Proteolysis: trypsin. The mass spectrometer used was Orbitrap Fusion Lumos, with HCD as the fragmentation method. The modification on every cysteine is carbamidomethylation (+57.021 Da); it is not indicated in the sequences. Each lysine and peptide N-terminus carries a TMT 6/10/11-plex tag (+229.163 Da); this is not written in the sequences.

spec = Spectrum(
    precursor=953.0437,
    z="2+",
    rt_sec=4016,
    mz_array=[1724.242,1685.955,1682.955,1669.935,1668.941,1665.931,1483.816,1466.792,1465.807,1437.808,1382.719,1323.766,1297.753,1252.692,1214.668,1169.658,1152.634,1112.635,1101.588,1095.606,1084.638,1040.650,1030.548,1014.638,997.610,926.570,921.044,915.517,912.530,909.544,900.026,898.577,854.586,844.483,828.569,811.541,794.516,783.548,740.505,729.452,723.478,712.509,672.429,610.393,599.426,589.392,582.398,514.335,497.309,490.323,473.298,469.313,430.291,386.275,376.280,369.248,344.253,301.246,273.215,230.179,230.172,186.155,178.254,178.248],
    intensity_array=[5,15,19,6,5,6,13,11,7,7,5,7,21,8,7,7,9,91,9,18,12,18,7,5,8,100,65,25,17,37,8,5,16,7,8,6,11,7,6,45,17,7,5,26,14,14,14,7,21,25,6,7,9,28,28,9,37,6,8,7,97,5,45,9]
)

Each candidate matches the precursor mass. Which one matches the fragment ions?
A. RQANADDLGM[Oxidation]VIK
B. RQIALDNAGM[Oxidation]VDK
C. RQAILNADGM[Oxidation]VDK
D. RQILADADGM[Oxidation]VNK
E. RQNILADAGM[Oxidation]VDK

D

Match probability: 99%
Peak labels: {"y1": 376.28, "y2": 490.32, "y3": 589.39, "b1": 386.28, "b2": 514.34, "b4": 740.51, "b5": 811.54, "b6": 926.57, "b7": 997.61, "b8": 1112.64, "b9": 1169.66, "y2-NH3": 473.30, "y4-CH4SO": 672.43, "y5-CH4SO": 729.45, "y6-CH4SO": 844.48, "y7-CH4SO": 915.52, "y8-CH4SO": 1030.55, "y9-CH4SO": 1101.59, "y10-CH4SO": 1214.67, "b2-NH3": 497.31, "b3-NH3": 610.39, "b4-NH3": 723.48, "b5-NH3": 794.52, "b6-NH3": 909.54, "b8-NH3": 1095.61, "b9-NH3": 1152.63, "b10-CH4SO": 1252.69, "b12-CH4SO": 1465.81, "a3": 599.43, "a4": 712.51, "a5": 783.55, "a6": 898.58, "a8": 1084.64, "parent-CH4SO^2": 921.04, "cleaved tag": 230.17}